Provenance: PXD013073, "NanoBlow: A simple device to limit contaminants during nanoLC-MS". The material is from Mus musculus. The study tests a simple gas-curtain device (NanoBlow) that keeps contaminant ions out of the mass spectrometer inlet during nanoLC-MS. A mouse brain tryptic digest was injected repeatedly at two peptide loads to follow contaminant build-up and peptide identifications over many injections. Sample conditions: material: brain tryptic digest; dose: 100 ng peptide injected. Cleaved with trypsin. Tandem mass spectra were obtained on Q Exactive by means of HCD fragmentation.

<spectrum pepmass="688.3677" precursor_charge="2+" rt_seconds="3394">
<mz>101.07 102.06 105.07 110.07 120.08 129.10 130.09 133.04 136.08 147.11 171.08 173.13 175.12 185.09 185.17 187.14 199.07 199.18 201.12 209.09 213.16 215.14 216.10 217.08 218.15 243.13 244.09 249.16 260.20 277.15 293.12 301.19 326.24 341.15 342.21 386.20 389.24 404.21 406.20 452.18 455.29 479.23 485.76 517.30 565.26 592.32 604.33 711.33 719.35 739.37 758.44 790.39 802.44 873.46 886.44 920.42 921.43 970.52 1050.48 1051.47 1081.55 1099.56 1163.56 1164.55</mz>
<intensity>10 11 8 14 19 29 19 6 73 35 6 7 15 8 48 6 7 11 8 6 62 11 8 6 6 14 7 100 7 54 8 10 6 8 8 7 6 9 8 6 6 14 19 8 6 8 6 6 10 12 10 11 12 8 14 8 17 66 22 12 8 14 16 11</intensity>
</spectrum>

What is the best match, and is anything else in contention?
VLIEMADTVQEK - secure, 99%

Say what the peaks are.
147.11 -> y1, 404.21 -> y3, 604.33 -> y5, 719.35 -> y6, 790.39 -> y7, 921.43 -> y8, 1050.48 -> y9, 1163.56 -> y10, 213.16 -> b2, 326.24 -> b3, 455.29 -> b4, 129.10 -> y1-H2O, 130.09 -> y1-NH3, 386.20 -> y3-H2O, 185.17 -> a2, 101.07 -> imm(Q), 102.06 -> imm(E)
Looks chimeric with: LYEPDQLQELK [z=2] - 260.20 -> y2, 277.15 -> b2, 389.24 -> y3, 406.20 -> b3, 517.30 -> y4, 758.44 -> y6, 873.46 -> y7, 970.52 -> y8, 1099.56 -> y9